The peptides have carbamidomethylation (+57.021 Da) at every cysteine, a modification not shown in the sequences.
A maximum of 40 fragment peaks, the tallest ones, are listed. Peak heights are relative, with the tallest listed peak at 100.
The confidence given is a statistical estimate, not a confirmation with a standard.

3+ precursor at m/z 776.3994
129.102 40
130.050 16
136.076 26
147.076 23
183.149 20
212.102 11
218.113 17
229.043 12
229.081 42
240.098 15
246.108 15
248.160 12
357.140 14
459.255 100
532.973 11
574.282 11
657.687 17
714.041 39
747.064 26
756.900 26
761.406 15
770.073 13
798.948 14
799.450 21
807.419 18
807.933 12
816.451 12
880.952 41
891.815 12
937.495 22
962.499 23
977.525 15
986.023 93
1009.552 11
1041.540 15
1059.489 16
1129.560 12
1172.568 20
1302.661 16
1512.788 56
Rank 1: [Acetyl]-GEQPIFSTRAHVFQIDPNTK, probability 99%
Calculated monoisotopic mass: 2326.1706 Da
Precursor mass error: +2.5 ppm
Explained intensity: 50%
Bond coverage: 10 of 19
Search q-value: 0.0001
Organism: Homo sapiens
Assignments: 248.160 is y2; 459.255 is y4; 574.282 is y5; 962.499 is y8; 807.419 is y14++; 880.952 is y15++; 937.495 is y16++; 986.023 is y17++; 657.687 is y17+++; 229.081 is b2; 357.140 is b3; 1129.560 is b10; 129.102 is y1-H2O; 1041.540 is y18-NH3++; 212.102 is int(PN)

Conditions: The analysed material came from Homo sapiens. Experimental condition: material: frontal cortex; clinical group: Alzheimer's disease. Digest: Lys-N. Instrument used: Orbitrap Eclipse. Fragmentation used: HCD.